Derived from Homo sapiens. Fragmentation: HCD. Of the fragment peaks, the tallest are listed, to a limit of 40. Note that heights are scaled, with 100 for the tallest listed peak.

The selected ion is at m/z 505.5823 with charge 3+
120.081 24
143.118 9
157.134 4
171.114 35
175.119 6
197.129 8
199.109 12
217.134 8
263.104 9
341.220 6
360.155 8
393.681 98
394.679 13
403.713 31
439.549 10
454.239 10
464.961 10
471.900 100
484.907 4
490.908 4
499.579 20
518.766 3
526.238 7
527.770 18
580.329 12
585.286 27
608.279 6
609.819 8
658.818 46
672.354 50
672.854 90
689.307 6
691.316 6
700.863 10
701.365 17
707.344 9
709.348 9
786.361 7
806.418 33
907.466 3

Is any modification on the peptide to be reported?
No, none.

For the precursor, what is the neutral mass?
1513.725 Da, which is the difference m/z − 1.00728 multiplied by 3.

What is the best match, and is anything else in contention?
TPFDFTPENYKR
Estimated confidence: secure, 99%

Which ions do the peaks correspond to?
471.900 = y11+++ | 658.818 = y10++ | 171.114 = a2 | 806.418 = y6 | 403.713 = y6++ | 585.286 = y9++ | 120.081 = immonium F | 499.579 = precursor-H2O+++ | 527.770 = y8++ | 199.109 = b2 | 580.329 = y4 | 454.239 = y7++ | 439.549 = y10+++ | 707.344 = y11++ | 360.155 = internal-PFD | 608.279 = b5 | 175.119 = y1 | 691.316 = b6-H2O | 518.766 = y8-H2O++ | 907.466 = y7